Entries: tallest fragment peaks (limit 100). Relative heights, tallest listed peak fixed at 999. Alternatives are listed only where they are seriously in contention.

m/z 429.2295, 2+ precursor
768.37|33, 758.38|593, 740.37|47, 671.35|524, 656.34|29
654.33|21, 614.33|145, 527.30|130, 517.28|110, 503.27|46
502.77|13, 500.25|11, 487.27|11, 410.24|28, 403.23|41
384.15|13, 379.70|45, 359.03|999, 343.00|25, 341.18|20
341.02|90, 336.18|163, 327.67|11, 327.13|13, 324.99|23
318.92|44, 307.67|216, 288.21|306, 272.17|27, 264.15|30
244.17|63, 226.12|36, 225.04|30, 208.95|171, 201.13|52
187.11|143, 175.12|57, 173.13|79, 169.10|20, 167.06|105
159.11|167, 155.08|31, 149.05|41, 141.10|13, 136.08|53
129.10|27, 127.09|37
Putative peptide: VSGPNDLR (very strong, 99%)
PTMs: none
Elemental formula: C35H60N12O13
Error: +4.9 ppm
Cleavages seen: 7 of 7
Species: Homo sapiens
Neutral mass: 856.444 Da
Residues whose order the peaks leave open: none
What each peak is: 758.38: y7 | 671.35: y6 | 288.21: y2 | 307.67: y5^2 | 159.11: a2 | 336.18: y6^2 | 614.33: y5 | 187.11: b2 | 517.28: y4 | 175.12: y1 | 740.37: y7-H2O | 379.70: y7^2 | 403.23: y3 | 127.09: internal GP-CO | 226.12: b3-H2O | 155.08: internal GP | 654.33: y6-NH3 | 169.10: b2-H2O | 341.18: b4 | 384.15: internal GPND | 327.13: internal PND | 327.67: y6-NH3^2 | 500.25: y4-NH3

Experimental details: Taxon: Homo sapiens. MS/MS fragmentation: HCD.